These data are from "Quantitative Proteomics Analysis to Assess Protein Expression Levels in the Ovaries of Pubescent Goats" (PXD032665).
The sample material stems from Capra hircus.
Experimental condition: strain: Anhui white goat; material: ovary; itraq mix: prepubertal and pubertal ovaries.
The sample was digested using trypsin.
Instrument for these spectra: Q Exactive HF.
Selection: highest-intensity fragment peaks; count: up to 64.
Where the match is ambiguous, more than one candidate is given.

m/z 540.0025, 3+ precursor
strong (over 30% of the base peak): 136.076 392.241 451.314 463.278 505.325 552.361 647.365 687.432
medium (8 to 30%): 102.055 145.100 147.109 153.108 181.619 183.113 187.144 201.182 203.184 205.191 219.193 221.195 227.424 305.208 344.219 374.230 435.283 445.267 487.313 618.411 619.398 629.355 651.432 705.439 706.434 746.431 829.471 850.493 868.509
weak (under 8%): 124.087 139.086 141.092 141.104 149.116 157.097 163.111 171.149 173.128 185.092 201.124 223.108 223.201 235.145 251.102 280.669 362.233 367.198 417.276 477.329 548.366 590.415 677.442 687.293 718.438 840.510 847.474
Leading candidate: [iTRAQ8plex]-SLISYVVTK[iTRAQ8plex]
Estimated confidence: 0.99
Chemical formula: C61[13C]14H128N16[15N]2O20 | Calculated monoisotopic mass: 1616.9963 Da | Mass error: -6.5 ppm | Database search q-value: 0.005 | Protein: LETM1 domain containing 1 (LETMD1, A0A8C2NEM9) | Species: Capra hircus | Order taken from the database: none
Explained peaks: {"451.314": "y1", "552.361": "y2", "651.432": "y3", "392.241": "b1", "505.325": "b2", "618.411": "b3", "705.439": "b4", "868.509": "b5", "487.313": "b2-H2O", "687.432": "b4-H2O", "850.493": "b5-H2O", "477.329": "a2", "590.415": "a3", "677.442": "a4", "840.510": "a5", "223.108": "SY-CO internal", "251.102": "SY internal", "136.076": "imm. Y", "305.208": "tag ion"}